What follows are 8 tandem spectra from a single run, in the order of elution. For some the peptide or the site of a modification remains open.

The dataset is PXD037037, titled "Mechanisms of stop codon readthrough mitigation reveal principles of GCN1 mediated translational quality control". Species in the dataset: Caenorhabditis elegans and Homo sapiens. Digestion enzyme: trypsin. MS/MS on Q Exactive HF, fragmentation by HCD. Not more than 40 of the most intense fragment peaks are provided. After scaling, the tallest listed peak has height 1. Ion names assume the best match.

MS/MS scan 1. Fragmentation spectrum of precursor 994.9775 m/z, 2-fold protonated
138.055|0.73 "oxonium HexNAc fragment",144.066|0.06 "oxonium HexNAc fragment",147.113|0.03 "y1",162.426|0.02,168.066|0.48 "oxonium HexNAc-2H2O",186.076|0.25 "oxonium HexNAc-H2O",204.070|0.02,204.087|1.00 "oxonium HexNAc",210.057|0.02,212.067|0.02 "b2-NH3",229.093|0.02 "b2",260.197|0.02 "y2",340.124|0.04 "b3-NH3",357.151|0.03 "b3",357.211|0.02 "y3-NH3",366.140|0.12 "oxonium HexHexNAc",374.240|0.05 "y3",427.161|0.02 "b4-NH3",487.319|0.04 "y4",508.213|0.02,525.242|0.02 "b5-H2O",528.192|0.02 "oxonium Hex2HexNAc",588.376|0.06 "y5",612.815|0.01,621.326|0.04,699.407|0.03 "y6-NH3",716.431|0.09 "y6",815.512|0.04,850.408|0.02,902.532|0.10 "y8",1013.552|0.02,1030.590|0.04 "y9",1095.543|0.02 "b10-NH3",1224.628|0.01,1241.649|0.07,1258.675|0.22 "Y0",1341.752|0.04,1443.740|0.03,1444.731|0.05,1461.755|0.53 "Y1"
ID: NN(+730.26)QSVQTLNIK
Est. probability: 0.90
Taxon: Caenorhabditis elegans | Order taken from the database: S4-V5

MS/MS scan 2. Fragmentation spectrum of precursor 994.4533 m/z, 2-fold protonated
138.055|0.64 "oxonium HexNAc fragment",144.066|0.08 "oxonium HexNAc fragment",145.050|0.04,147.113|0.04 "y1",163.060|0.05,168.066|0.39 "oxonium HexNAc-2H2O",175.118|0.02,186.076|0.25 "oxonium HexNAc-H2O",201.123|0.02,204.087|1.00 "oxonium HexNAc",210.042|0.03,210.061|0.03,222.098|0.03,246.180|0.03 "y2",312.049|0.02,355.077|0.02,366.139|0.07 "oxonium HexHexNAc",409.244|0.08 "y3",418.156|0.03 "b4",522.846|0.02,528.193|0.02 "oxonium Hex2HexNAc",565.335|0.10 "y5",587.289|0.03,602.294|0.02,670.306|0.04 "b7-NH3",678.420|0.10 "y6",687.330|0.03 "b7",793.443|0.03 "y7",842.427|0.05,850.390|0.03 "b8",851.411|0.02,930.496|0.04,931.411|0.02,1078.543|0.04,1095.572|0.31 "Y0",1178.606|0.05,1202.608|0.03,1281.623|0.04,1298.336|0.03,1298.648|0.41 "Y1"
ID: NSTDIGVYVK carrying about 892 Da of N-glycan of unsettled composition
Est. probability: 0.90

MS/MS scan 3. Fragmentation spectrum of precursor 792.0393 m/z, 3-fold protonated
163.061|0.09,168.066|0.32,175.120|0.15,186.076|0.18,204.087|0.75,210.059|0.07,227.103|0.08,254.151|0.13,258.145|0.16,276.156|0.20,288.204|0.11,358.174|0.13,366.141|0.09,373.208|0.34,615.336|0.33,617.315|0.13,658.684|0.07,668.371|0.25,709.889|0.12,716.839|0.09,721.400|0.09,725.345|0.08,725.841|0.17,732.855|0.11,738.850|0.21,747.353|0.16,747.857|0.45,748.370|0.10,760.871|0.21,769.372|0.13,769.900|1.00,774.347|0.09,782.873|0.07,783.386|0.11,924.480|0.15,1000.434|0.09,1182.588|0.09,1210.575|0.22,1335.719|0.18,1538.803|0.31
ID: not identified

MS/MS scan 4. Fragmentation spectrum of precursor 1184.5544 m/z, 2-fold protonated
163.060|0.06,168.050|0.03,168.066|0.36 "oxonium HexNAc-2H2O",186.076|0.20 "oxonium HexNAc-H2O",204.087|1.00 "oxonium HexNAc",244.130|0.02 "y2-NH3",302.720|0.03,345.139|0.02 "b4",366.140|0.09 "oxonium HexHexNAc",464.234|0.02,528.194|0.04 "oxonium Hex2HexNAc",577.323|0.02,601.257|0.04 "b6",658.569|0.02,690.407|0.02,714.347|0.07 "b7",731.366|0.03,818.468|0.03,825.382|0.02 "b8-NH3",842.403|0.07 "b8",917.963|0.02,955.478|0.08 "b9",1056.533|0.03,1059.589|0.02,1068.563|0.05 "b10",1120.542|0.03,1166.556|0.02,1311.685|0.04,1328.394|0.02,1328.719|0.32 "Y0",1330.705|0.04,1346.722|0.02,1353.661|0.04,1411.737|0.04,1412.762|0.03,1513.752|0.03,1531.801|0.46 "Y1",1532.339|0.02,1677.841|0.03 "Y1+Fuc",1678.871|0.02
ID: ADSAQQLQILN(+1038.38)K via the M+1 peak
Est. probability: 0.90
Taxon: Caenorhabditis elegans | Order taken from the database: A1-A4, N11-K12

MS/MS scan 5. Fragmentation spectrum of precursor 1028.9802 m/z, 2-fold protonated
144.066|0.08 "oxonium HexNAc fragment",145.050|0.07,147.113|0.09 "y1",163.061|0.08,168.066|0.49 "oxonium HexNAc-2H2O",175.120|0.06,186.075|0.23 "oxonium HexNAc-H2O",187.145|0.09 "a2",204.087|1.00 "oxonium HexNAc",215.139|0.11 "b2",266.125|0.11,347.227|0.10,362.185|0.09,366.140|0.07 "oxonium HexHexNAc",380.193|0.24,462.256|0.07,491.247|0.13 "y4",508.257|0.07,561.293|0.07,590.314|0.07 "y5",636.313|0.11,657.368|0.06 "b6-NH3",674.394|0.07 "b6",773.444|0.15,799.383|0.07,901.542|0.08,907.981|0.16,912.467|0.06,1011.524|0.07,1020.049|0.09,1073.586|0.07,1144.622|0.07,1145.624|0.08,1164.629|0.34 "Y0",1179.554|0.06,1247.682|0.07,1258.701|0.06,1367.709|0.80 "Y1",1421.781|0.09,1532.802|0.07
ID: TLVFN(+892.32)VTQDK
Est. probability: 0.90
Taxon: Caenorhabditis elegans | Order taken from the database: T1-L2, V3-N5, T7-D9

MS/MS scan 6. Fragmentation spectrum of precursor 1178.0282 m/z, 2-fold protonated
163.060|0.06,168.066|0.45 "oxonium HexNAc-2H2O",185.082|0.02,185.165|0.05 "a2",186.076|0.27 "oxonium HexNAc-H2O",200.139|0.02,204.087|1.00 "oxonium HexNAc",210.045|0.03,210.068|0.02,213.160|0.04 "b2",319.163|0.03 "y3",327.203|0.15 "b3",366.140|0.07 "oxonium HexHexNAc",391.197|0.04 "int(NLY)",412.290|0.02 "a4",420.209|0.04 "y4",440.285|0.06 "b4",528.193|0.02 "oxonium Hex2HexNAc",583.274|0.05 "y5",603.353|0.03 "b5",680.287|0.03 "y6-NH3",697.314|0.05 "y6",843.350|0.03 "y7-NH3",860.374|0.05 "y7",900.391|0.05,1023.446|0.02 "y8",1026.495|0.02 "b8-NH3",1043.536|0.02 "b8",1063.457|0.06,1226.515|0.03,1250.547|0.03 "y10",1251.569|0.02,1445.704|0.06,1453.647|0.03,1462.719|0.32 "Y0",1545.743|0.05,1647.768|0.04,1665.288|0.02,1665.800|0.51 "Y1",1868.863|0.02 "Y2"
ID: IVNLYYN(+892.32)YTGDK
Est. probability: 0.90
Taxon: Caenorhabditis elegans | Order taken from the database: I1-V2, G10-K12

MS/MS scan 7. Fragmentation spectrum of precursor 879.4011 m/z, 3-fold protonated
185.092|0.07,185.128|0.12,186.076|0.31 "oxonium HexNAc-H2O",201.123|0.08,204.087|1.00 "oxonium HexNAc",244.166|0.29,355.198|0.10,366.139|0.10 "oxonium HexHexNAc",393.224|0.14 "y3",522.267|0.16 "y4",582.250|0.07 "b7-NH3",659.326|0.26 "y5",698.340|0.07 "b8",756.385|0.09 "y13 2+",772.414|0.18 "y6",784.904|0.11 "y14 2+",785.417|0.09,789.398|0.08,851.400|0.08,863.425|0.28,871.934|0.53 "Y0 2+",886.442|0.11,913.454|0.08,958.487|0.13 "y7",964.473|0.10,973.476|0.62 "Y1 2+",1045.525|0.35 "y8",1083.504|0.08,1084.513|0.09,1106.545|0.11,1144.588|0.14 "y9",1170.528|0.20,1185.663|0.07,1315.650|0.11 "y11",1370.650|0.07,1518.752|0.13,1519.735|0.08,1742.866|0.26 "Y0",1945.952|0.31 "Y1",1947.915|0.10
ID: SSGPVGN(+892.32)VSWLHEAFR via the M+1 peak
Est. probability: 0.90
Taxon: Caenorhabditis elegans | Order taken from the database: P4-V5, G6-N7, A14-R16

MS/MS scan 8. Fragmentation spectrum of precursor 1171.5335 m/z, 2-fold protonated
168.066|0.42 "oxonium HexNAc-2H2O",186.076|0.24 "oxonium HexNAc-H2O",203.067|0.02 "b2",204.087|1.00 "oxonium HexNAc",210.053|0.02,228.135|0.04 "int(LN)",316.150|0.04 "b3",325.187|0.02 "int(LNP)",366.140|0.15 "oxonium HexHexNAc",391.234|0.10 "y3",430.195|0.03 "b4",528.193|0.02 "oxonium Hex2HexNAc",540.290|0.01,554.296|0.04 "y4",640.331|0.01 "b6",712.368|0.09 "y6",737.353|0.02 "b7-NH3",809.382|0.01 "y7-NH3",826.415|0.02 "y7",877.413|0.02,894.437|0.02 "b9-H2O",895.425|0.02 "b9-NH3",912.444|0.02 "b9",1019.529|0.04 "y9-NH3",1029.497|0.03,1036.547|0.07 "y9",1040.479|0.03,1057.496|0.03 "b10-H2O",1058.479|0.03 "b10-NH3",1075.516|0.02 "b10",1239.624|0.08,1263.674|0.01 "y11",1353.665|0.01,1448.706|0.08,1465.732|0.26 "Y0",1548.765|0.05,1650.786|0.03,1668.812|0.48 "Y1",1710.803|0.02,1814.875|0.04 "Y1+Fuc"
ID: SDLNPLN(+876.32)GTYPFK
Est. probability: 0.90
Taxon: Caenorhabditis elegans | Order taken from the database: S1-D2, P5-L6, G8-T9, P11-K13